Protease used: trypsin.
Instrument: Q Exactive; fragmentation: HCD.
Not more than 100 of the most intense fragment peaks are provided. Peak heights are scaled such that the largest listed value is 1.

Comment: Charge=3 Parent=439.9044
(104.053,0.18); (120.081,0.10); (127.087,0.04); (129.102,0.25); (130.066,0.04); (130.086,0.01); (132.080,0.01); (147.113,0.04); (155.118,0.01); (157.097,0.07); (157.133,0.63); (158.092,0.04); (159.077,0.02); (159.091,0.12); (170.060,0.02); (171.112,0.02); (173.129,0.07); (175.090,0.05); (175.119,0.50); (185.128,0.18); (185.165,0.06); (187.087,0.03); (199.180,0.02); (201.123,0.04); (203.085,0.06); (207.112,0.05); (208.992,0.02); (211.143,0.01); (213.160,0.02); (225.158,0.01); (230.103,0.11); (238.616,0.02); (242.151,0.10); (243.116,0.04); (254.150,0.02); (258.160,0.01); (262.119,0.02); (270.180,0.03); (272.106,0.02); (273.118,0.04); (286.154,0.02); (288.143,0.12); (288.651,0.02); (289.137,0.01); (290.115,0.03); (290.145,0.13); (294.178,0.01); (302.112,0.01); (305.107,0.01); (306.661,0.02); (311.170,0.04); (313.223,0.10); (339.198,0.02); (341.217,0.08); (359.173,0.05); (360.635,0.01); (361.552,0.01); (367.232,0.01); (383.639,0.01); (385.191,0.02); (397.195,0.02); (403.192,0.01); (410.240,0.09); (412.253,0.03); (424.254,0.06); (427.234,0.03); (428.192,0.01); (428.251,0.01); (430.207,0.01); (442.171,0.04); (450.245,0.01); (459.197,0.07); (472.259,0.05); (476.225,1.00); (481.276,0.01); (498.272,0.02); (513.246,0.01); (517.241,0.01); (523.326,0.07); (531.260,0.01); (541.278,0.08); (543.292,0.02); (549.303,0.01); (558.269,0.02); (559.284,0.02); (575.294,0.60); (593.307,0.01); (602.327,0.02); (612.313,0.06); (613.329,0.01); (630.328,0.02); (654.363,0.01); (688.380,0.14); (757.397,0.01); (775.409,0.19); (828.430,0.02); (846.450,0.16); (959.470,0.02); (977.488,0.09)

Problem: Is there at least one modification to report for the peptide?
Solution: Modifications to report: none.

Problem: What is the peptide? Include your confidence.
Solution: ALGVMASLVWDR (confident)

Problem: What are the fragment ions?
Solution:
104.053	immonium M
129.102	internal GV-CO
157.097	internal GV
157.133	a2
158.092	y1-NH3
159.077	internal AS
159.091	immonium W
171.112	internal LG
173.129	internal SL-CO
175.090	internal MA-CO
175.119	y1
185.128	b2
185.165	internal LV-CO
201.123	internal SL
203.085	internal MA
213.160	internal LV
230.103	y3-NH3^2
238.616	y3^2
242.151	b3
258.160	internal VW-CO
270.180	internal LGV
272.106	internal MAS-H2O
273.118	y2-NH3
286.154	internal VW
290.115	internal MAS
290.145	y2
302.112	internal WD
313.223	a4
341.217	b4
359.173	internal GVMA
459.197	y3-NH3
472.259	b5
476.225	y3
543.292	b6
558.269	y4-NH3
575.294	y4
612.313	b7-H2O
630.328	b7
688.380	y5
757.397	y6-H2O
775.409	y6
828.430	y7-H2O
846.450	y7
959.470	y8-H2O
977.488	y8